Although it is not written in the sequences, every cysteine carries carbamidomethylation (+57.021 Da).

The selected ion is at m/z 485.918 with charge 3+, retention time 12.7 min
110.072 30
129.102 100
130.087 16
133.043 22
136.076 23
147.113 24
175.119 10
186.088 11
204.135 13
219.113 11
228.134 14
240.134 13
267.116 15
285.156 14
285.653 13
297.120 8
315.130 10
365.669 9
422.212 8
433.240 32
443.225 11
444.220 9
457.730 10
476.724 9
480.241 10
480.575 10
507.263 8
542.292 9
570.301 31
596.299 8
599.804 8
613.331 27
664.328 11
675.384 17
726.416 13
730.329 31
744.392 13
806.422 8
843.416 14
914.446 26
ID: KENAVAICHGATGK (near certain)
PTMs: only the fixed ones
Molecular formula: C60H102N20O20S
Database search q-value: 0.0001
Observed mass: 1454.732 Da
Order taken from the database: N3-A4, G10-T12
Interpreted peaks: 129.102 (y1-H2O+), 433.240 (y5+), 730.329 (y7+), 570.301 (y6+), 110.072 (Imm-H), 613.331 (b6+), 914.446 (y9+), 147.113 (y1+), 133.043 (Imm-C(cam)), 130.087 (y1-NH3+), 285.156 (internal-NAV), 843.416 (y8+), 285.653 (y6++), 204.135 (y2+), 240.134 (b2-H2O+), 726.416 (b7+), 664.328 (y13++), 186.088 (internal-NA), 443.225 (b4+), 457.730 (y9++), 480.575 (precursor-NH3+++ iso1), 480.241 (precursor-NH3+++), 315.130 (internal-ENA), 542.292 (b5+), 365.669 (y7++), 507.263 (y10++), 297.120 (internal-ENA-H2O), 599.804 (y12++), 422.212 (y8++), 596.299 (b6-NH3+)

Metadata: Cleavage enzyme: trypsin.